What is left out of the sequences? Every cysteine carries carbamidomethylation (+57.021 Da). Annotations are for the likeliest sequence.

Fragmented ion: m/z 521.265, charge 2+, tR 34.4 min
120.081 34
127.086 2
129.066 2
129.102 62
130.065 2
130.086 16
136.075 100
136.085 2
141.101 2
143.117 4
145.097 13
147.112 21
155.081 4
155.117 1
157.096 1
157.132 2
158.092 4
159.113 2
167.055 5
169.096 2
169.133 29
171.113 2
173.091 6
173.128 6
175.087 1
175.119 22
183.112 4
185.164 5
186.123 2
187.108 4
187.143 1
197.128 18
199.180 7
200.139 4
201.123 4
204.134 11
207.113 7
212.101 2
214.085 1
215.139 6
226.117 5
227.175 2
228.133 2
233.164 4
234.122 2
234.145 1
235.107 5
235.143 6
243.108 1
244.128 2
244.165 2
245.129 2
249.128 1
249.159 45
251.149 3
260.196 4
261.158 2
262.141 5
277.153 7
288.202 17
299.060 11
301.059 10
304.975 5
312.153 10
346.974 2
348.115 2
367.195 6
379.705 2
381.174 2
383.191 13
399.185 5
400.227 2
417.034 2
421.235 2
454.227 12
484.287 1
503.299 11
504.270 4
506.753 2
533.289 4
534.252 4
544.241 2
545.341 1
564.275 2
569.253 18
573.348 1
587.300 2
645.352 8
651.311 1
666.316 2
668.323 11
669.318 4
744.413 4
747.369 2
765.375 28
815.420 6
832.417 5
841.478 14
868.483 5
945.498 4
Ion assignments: 147.112 (y1); 204.134 (y2); 367.195 (y3); 454.227 (y4); 569.253 (y5); 668.323 (y6); 765.375 (y7); 383.191 (y7^2+); 277.153 (b2); 129.102 (y1-H2O); 130.086 (y1-NH3); 186.123 (y2-H2O); 187.108 (y2-NH3); 747.369 (y7-H2O); 249.159 (a2); 312.153 (internal-PVD); 399.185 (internal-PVDS); 136.075 (Y immonium)
Suggested sequence: YIPVDSYGK, probability 99%
Bond coverage: 7 of 8 | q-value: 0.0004 | Protein: GDP-fucose protein O-fucosyltransferase 4 (Fut11, Q8BHC9) | Position in protein: 230-238

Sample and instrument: Organism of origin: Mus musculus. The proteins were cleaved with trypsin. Run on Q Exactive HF, fragmented with HCD.